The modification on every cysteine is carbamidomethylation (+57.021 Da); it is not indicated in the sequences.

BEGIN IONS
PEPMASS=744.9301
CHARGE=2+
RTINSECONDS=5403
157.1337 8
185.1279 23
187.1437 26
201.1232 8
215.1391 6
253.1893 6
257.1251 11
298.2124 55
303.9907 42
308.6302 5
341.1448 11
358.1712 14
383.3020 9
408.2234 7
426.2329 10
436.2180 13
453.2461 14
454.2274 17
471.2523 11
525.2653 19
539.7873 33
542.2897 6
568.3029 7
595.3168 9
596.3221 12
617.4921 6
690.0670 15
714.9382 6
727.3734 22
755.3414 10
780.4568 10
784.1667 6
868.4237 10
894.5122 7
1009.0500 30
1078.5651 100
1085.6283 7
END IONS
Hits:
1) IALLPLLQAEHDR - 0.90
Modified residues: none
Molecular formula: C67H113N19O19
Error: -0.2 ppm
Intensity explained: 41%
Cleavages seen: 5 of 12
Taxon: Danio rerio
Order not shown by the fragments: I1-A2, P5-L6, Q8-R13
Peaks accounted for: a2 at 157.13, b2 at 185.13, b3 at 298.21, y9++ at 539.79, y10++ at 596.32, y6 at 755.34, y7 at 868.42, y9 at 1078.57

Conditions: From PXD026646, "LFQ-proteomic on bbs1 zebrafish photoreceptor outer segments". Sample from Danio rerio. Sample conditions: material: photoreceptor outer segments (retina); genotype: wild type sibling; time: adult, 5 months; extract: sucrose gradient enriched outer segments. Digest: trypsin. The mass spectrometer used was Q Exactive HF, with HCD as the fragmentation method.